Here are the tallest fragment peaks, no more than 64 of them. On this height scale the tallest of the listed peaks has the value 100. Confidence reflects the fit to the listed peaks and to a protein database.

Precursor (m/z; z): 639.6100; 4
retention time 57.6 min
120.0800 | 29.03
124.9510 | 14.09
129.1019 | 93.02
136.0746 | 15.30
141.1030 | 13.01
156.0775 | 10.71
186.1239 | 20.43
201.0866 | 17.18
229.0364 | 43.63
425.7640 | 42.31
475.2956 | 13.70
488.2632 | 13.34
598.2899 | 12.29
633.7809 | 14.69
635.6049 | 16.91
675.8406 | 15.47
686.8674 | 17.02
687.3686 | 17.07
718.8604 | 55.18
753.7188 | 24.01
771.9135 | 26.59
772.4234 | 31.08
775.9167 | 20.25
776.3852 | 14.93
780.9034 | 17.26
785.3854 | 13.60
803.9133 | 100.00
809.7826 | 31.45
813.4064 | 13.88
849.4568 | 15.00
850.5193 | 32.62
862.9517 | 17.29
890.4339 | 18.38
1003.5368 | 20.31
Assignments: y_14++ (718.8604); y_16++ (803.9133); y_24+++ (809.7826); b_2 (186.1239); b_8 (850.5193); b_8++ (425.7640); b_9++ (475.2956); y_14-CH4SO++ (686.8674); y_16-CH4SO++ (771.9135); b_3-H2O++ (141.1030); y_14-CH4SO++ isotope (687.3686)
First choice: KGIRPAINVGLSVSRVGSAAQTRAM[Oxidation]
Assignment confidence: 0.60
Measured neutral mass: 2554.411 Da

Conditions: Source species: Homo sapiens. Conditions of this sample: material: frontal cortex; clinical group: Alzheimer's disease. The digesting enzyme was Lys-N. Precursors were fragmented using HCD; instrument: Orbitrap Eclipse.